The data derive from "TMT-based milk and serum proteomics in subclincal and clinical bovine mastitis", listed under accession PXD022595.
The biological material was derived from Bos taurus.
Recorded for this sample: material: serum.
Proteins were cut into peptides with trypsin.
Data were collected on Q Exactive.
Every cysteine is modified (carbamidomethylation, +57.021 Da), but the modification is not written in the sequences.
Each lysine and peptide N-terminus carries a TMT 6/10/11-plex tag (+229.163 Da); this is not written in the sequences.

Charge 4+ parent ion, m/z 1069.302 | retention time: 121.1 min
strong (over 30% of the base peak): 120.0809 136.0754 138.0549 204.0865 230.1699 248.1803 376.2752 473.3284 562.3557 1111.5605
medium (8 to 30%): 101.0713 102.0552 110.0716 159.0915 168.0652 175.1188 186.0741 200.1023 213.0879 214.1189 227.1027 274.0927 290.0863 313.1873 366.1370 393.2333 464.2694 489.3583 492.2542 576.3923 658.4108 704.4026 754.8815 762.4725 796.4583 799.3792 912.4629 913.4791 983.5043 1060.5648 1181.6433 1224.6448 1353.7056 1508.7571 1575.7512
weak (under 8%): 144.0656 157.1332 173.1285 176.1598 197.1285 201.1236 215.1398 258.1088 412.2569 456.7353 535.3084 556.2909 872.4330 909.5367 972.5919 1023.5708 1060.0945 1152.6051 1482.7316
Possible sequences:
1) YYENLAQLEEQFEAGQVNVVVIPDDGTGGFWSLK (secure)
Mods: only the fixed ones | Molecular formula: C190[13C]8H295N43[15N]2O60 | Theoretical neutral mass: 4273.1625 Da | Share of listed intensity explained: 51% | Backbone bonds with an ion: 16 of 33 | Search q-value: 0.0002 | Measured neutral mass: 4273.179 Da | Order taken from the database: E3-N4, Q11-I22, P23-D25, G26-T27
Ions assigned: y1 376.28, y2 489.36, y3 576.39, y4 762.47, y5 909.54, y7 1023.57, y9 1181.64, y12 1508.76, y12++ 754.88, b1 393.23, b2 556.29, b4 799.38, b5 912.46, b6 983.50, b7 1111.56, b8 1224.64, b10 1482.73, int(EAG) 258.11, int(LAQ) 313.19, int(VNVV) 412.26, imm. Q 101.07, imm. E 102.06, imm. F 120.08, imm. Y 136.08, imm. W 159.09, cleaved tag 230.17